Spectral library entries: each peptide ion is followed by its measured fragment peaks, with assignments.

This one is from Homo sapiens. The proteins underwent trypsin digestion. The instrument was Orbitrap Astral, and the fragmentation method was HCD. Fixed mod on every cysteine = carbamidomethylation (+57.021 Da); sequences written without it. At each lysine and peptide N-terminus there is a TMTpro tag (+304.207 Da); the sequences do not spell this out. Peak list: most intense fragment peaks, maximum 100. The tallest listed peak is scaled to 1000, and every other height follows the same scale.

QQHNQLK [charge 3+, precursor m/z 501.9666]
110.0710 / 1000 (immonium H),
451.3209 / 850 (y1+),
561.3319 / 775 (b2+),
433.2715 / 485 (b1+),
349.6983 / 477 (b3++),
406.7179 / 372 (b4++),
415.2335 / 311,
533.3367 / 294 (a2+),
470.7467 / 239 (b5++),
564.3998 / 228 (y2+),
655.3567 / 219,
335.6999 / 212,
518.7752 / 204 (b6-NH3++),
450.3102 / 194,
671.8848 / 178,
305.2121 / 176 (intact tag),
692.4587 / 174 (y3+),
392.7245 / 162,
572.8074 / 150,
1059.2970 / 148,
398.2058 / 137 (b4-NH3++),
810.2038 / 136,
675.4373 / 133 (y3-NH3+),
516.8058 / 132,
490.6207 / 127,
472.2862 / 119 (y5++),
698.3854 / 111 (b3+),
504.7771 / 110,
388.2909 / 105,
413.2615 / 101,
243.1098 / 96 (NQ internal),
943.5709 / 95 (y5+),
230.1697 / 93,
485.2763 / 91,
252.1090 / 89 (HN internal),
1247.5217 / 89,
835.9105 / 87,
1008.5493 / 85,
384.2082 / 83,
485.1146 / 80,
294.1982 / 79,
527.7997 / 77 (y6-NH3++),
233.1792 / 76,
197.1306 / 76,
459.2357 / 75,
269.1773 / 74,
322.2396 / 73,
397.8157 / 72,
477.7843 / 72,
405.2808 / 72 (a1+),
528.7679 / 71,
563.4075 / 71,
576.6583 / 69,
599.3131 / 69,
1016.7563 / 69,
597.3350 / 68,
789.4753 / 67 (y4-NH3+),
863.4408 / 67,
323.2280 / 67,
395.9108 / 66,
1195.6447 / 66,
656.3521 / 65,
175.1182 / 64,
415.7263 / 61,
327.1873 / 60,
496.2708 / 58,
470.2458 / 58,
358.2141 / 58,
1172.6254 / 58,
1191.6528 / 57,
337.7278 / 57,
561.7803 / 57,
630.3272 / 57,
806.5029 / 55 (y4+),
221.1041 / 54,
226.0815 / 53,
404.2791 / 53,
462.2413 / 51 (b5-NH3++),
349.2040 / 51,
672.8736 / 50,
318.6827 / 49,
662.8699 / 49,
544.3068 / 49 (b2-NH3+),
668.3843 / 48,
620.3467 / 47,
1183.6489 / 47,
897.4654 / 47,
788.4474 / 47,
894.9213 / 46,
635.9835 / 46,
670.9110 / 46,
766.3511 / 46,
754.3810 / 45,
665.1702 / 44,
306.1757 / 44,
870.4835 / 44,
768.3284 / 44,
386.7288 / 44,
636.3633 / 44,
157.1073 / 44
How sure: firm

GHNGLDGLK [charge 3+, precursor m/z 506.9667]
335.6830 / 1000 (b4++),
307.1722 / 563 (b3++),
451.3199 / 526 (y1+),
499.2948 / 333 (b2+),
369.7146 / 320,
621.4257 / 281 (y3+),
736.4507 / 256 (y4+),
236.1537 / 238,
250.1504 / 222 (b2++),
362.2360 / 187 (b1+),
449.7373 / 158 (b6++),
110.0711 / 147 (immonium H),
378.2278 / 123,
478.2490 / 100 (b7++),
564.4033 / 96 (y2+),
471.2985 / 86 (a2+),
293.1740 / 84,
441.2239 / 74 (b6-NH3++),
305.2146 / 61 (intact tag),
670.3577 / 59 (b4+),
172.0714 / 59 (NG internal),
230.1693 / 57,
258.6632 / 56,
326.6774 / 54 (b4-H2O++),
321.6844 / 51,
143.1178 / 50 (GL-CO internal),
849.5372 / 43 (y5+),
469.7353 / 43 (b7-NH3++),
388.2875 / 39,
360.7084 / 38,
906.5590 / 37 (y6+),
233.1801 / 36,
516.3196 / 35,
327.1703 / 34 (b4-NH3++),
298.1678 / 32 (b3-H2O++),
369.2195 / 32,
335.1820 / 32,
392.2235 / 32 (b5++),
240.1339 / 27,
718.4417 / 26 (y4-H2O+),
285.1545 / 26 (NGL internal),
252.1090 / 25 (HN internal),
144.0760 / 23 (NG-CO internal),
881.4440 / 23 (b6-NH3+),
613.3376 / 23 (b3+),
977.9046 / 22,
286.1382 / 21 (GLD internal),
249.6582 / 21,
322.2401 / 21,
377.1911 / 20,
678.8788 / 20,
469.2410 / 20 (b7-H2O++),
171.1123 / 19 (GL internal),
313.1725 / 18,
898.4702 / 18 (b6+),
498.2947 / 17,
607.8426 / 16,
1188.6237 / 16,
432.2174 / 16,
520.7947 / 16,
343.1660 / 15,
268.1287 / 15,
501.2884 / 15 (prec-NH3+++),
295.1967 / 15,
620.4202 / 14,
738.4261 / 14,
383.7108 / 14 (b5-NH3++),
503.2732 / 14,
309.1317 / 14 (HNG internal),
1206.6357 / 13,
147.1136 / 13,
737.4639 / 13,
599.3276 / 13,
400.1860 / 13,
642.3716 / 13,
315.1709 / 12,
746.4364 / 12,
195.0870 / 12,
250.1171 / 12,
1068.5760 / 12 (b8+),
673.3756 / 11,
511.7879 / 11,
361.2366 / 11,
422.2155 / 11 (HNGL internal),
742.3436 / 11,
277.1710 / 11,
455.7401 / 11,
514.2338 / 11,
952.8487 / 11,
623.3070 / 10,
179.1692 / 10,
465.3000 / 10
How sure: firm